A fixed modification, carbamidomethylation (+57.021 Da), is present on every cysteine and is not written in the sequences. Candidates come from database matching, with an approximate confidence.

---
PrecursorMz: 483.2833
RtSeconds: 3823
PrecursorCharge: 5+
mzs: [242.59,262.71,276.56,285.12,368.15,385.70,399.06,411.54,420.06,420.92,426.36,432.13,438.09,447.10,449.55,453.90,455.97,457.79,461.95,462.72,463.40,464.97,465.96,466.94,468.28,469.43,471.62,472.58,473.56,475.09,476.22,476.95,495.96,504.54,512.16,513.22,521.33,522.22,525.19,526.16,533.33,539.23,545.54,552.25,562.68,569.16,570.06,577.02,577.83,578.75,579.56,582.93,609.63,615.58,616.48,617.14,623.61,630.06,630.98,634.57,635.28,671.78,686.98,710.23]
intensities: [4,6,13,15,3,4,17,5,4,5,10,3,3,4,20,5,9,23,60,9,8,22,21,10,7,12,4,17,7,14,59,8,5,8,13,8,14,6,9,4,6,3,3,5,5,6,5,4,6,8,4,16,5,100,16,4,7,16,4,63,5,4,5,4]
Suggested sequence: RQGGLGPIRIPLLSDLNHQISK
Confidence in the match: highly likely
Modifications: none
Elemental formula: C106H182N34O30
Calculated monoisotopic mass: 2411.3761 Da
Mass error: +1.7 ppm
Cleavages seen: 6 of 21
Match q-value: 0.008
Assigned peaks: 285.12 is b2 or b6(2+) | 399.06 is b4 | 475.09 is y4 | 512.16 is b5 | 521.33 is y9(2+) | 569.16 is b6 | 615.58 is y16(3+) | 630.06 is b12(2+) | 634.57 is y11(2+) or y17(3+)

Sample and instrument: The sample was digested using trypsin. Fragmented using CID. Fragments were measured at unit resolution, so match them within 0.5 m/z.